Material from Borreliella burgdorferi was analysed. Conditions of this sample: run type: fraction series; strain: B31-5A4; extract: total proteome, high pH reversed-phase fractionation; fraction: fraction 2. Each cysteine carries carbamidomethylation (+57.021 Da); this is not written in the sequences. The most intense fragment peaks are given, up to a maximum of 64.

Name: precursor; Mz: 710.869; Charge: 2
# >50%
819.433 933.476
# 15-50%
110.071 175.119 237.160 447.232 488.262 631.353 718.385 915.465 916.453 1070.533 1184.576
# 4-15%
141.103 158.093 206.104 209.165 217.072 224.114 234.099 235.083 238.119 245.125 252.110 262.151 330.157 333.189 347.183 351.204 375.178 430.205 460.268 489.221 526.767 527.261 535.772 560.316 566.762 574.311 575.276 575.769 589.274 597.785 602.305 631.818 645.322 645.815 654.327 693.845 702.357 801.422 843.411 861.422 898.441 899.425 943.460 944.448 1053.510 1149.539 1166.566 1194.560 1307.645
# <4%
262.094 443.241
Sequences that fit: none found
Observed mass: 1419.723 Da